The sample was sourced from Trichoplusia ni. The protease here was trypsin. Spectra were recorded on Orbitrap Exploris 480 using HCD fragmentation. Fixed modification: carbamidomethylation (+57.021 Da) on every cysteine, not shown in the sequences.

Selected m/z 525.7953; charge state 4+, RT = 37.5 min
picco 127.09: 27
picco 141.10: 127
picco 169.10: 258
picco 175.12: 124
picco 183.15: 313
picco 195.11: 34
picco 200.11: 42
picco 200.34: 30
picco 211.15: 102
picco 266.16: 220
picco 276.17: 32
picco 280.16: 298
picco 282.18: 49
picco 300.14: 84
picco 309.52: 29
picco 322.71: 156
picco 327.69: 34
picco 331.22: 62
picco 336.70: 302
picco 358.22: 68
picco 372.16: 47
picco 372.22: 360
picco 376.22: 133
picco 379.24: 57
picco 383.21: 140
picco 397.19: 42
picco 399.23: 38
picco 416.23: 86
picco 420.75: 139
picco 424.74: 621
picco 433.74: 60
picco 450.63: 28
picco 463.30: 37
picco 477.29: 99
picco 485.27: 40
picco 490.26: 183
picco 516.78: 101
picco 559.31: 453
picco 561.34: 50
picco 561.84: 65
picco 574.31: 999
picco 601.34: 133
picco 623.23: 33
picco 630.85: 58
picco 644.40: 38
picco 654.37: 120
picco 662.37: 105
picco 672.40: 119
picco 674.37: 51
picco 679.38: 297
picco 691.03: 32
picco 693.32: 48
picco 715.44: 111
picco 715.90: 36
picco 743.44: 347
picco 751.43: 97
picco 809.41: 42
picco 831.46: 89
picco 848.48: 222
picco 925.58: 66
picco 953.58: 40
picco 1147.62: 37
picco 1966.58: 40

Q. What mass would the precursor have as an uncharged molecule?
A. The m/z less the proton mass (1.00728), all multiplied by 4, is 2099.152 Da.

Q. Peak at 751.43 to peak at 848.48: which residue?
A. Gap: 97.05 | Match: proline (P) | Residue mass: 97.05

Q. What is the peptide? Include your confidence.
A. APRPHLAPLPAMPPPPERR
Certainty: confident

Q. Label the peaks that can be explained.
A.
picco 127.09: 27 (?)
picco 141.10: 127 (a2+)
picco 169.10: 258 (b2+)
picco 175.12: 124 (y1+)
picco 183.15: 313 (int. PL-CO)
picco 195.11: 34 (int. PP)
picco 200.11: 42 (?)
picco 200.34: 30 (?)
picco 211.15: 102 (int. PL)
picco 266.16: 220 (?)
picco 276.17: 32 (?)
picco 280.16: 298 (b5++)
picco 282.18: 49 (int. LAP)
picco 300.14: 84 (int. PAM)
picco 309.52: 29 (?)
picco 322.71: 156 (?)
picco 327.69: 34 (y5++)
picco 331.22: 62 (y2+)
picco 336.70: 302 (b6++)
picco 358.22: 68 (?)
picco 372.16: 47 (?)
picco 372.22: 360 (b7++)
picco 376.22: 133 (y6++)
picco 379.24: 57 (int. APLP)
picco 383.21: 140 (y10+++)
picco 397.19: 42 (int. PAMP)
picco 399.23: 38 (?)
picco 416.23: 86 (y7-NH3++)
picco 420.75: 139 (b8++)
picco 424.74: 621 (y7++)
picco 433.74: 60 (?)
picco 450.63: 28 (?)
picco 463.30: 37 (?)
picco 477.29: 99 (b9++)
picco 485.27: 40 (?)
picco 490.26: 183 (y8++)
picco 516.78: 101 (y9-H2O++)
picco 559.31: 453 (b5+)
picco 561.34: 50 (b11++)
picco 561.84: 65 (b11++ isotope)
picco 574.31: 999 (y10++)
picco 601.34: 133 (?)
picco 623.23: 33 (?)
picco 630.85: 58 (y11++)
picco 644.40: 38 (a6+)
picco 654.37: 120 (y5+)
picco 662.37: 105 (?)
picco 672.40: 119 (b6+)
picco 674.37: 51 (int. PPPPER)
picco 679.38: 297 (y12++)
picco 691.03: 32 (?)
picco 693.32: 48 (?)
picco 715.44: 111 (a7+)
picco 715.90: 36 (?)
picco 743.44: 347 (b7+)
picco 751.43: 97 (y6+)
picco 809.41: 42 (?)
picco 831.46: 89 (y7-NH3+)
picco 848.48: 222 (y7+)
picco 925.58: 66 (a9+)
picco 953.58: 40 (b9+)
picco 1147.62: 37 (y10+)
picco 1966.58: 40 (?)

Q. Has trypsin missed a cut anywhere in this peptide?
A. The count is 1, after R18.

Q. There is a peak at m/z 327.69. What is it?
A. m/z 327.69: y5++, the last 5 residues (PPERR), charge 2+.

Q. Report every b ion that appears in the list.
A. b2, b5, b6, b7, b8, b9 and b11.

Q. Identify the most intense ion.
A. The m/z 574.31 peak is y10++, meaning the last 10 residues (PAMPPPPERR), charge 2+.